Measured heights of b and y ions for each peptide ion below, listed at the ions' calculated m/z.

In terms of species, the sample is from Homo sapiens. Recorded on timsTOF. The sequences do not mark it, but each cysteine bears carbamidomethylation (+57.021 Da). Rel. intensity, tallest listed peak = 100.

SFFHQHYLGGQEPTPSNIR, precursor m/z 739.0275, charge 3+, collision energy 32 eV
784.431 : 100 [y7]
392.719 : 69 [y7^2]
634.833 : 61 [y12^2]
716.326 : 52 [b12^2]
344.193 : 50 [y6^2]
651.804 : 48 [b11^2]
402.246 : 46 [y3]
587.775 : 46 [b10^2]
1155.575 : 45 [y11]
392.680 : 45 [b6^2]
530.754 : 42 [b8^2]
457.241 : 39 [y8^2]
474.212 : 36 [b7^2]
716.365 : 33 [y13^2]
549.781 : 33 [y10^2]
586.331 : 33 [y5]
1098.554 : 31 [y10]
917.453 : 31 [y16^2]
990.987 : 29 [y17^2]
815.376 : 28 [b14^2]
521.270 : 28 [y9^2]
578.291 : 28 [y11^2]
913.474 : 28 [y8]
519.235 : 27 [b4]
288.203 : 26 [y2]
559.264 : 24 [b9^2]
848.924 : 24 [y15^2]
1041.532 : 24 [y9]
1268.659 : 21 [y12]
1431.644 : 16 [b12]
784.353 : 16 [b6]
1060.500 : 16 [b8]
382.176 : 12 [b3]
687.378 : 12 [y6]
947.416 : 12 [b7]
647.294 : 12 [b5]
1117.521 : 11 [b9]
1174.543 : 10 [b10]
1302.601 : 10 [b11]
784.894 : 8 [y14^2]

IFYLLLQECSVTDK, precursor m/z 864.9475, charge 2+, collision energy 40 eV
424.223 : 100 [b3]
363.187 : 93 [y3]
838.361 : 87 [y7]
1079.504 : 84 [y9]
966.420 : 75 [y8]
709.319 : 74 [y6]
537.307 : 68 [b4]
763.475 : 67 [b6]
1192.588 : 63 [y10]
549.288 : 62 [y5]
1305.672 : 57 [y11]
891.534 : 40 [b7]
650.391 : 38 [b5]
1180.607 : 37 [b9]
1267.639 : 30 [b10]

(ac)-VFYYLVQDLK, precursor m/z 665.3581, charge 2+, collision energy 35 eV
615.281 : 100 [b4]
602.351 : 81 [y5]
375.224 : 68 [y3]
715.435 : 52 [y6]
289.155 : 51 [b2]
452.218 : 50 [b3]
878.498 : 47 [y7]
827.434 : 38 [b6]
1188.630 : 36 [y9]
260.197 : 32 [y2]
1041.562 : 28 [y8]
503.282 : 23 [y4]

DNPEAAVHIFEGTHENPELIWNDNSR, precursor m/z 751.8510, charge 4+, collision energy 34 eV
791.343 : 100 [y6]
474.233 : 83 [b9^2]
1050.985 : 67 [b19^2]
396.175 : 51 [y6^2]
452.717 : 49 [y7^2]
994.443 : 49 [b18^2]
955.935 : 48 [y16^2]
605.264 : 47 [y5]
824.374 : 45 [b15^2]
376.194 : 44 [y3]
640.799 : 44 [b12^2]
834.374 : 39 [b8]
1107.527 : 39 [b20^2]
1243.607 : 37 [y10]
881.395 : 35 [b16^2]
904.427 : 35 [y7]
491.221 : 34 [y4]
1017.511 : 30 [y8]
1518.697 : 28 [b14]
1223.569 : 17 [b11]

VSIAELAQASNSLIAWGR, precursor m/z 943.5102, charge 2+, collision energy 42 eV
489.257 : 100 [y4]
1273.665 : 37 [y12]
1202.628 : 32 [y11]
232.140 : 30 [y2]
613.356 : 27 [b6]
812.451 : 25 [b8]
418.220 : 22 [y3]
371.229 : 21 [b4]
300.192 : 19 [b3]
1003.532 : 19 [y9]
802.457 : 18 [y7]
500.271 : 17 [b5]
1074.569 : 17 [y10]
970.520 : 16 [b10]
1654.880 : 15 [b16]
883.488 : 15 [b9]
715.425 : 14 [y6]
602.341 : 14 [y5]
1284.679 : 14 [b13]
1386.749 : 13 [y13]
684.393 : 13 [b7]
916.500 : 11 [y8]
1084.563 : 10 [b11]
1171.595 : 10 [b12]
1397.763 : 10 [b14]
1468.801 : 8 [b15]
1586.828 : 8 [y15]
1515.791 : 6 [y14]